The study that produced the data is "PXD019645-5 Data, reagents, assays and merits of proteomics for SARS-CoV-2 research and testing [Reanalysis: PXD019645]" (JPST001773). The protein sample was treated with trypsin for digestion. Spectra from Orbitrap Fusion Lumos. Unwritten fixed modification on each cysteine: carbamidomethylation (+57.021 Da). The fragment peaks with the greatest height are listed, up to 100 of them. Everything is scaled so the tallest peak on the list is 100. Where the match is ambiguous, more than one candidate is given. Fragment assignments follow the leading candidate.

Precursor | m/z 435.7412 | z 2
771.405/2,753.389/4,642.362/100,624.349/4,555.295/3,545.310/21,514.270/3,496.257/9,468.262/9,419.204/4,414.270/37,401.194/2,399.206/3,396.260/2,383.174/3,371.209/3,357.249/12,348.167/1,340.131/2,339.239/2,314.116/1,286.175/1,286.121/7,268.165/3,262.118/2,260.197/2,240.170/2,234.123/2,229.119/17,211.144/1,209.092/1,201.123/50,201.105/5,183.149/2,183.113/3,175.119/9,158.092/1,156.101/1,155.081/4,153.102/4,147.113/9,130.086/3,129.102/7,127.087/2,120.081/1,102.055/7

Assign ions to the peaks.
- y6, 642.362
- a2, 201.123
- y4, 414.270
- y5, 545.310
- b2, 229.119
- y3, 357.249
- y1, 147.113
- int(PMGPL), 496.257
- int(PMG), 286.121
- immonium E, 102.055
- y1-H2O, 129.102
- y7-H2O, 753.389
- int(GP), 155.081
- y1-NH3, 130.086
- int(PMGP), 383.174
- int(GPL), 268.165
- int(MGPL), 399.206
- int(PL-CO), 183.149
- int(GP-CO), 127.087
- y7, 771.405
- y3-H2O, 339.239
- y2, 260.197
- y4-H2O, 396.260
- int(PL), 211.144

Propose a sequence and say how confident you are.
VEPMGPLK
Probability: 0.99

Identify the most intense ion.
mz=642.362; ion=y6; description=the last 6 residues (PMGPLK), charge 1+

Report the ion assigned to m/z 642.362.
The signal at m/z 642.362 corresponds to y6, namely the last 6 residues (PMGPLK), charge 1+.

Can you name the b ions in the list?
b2.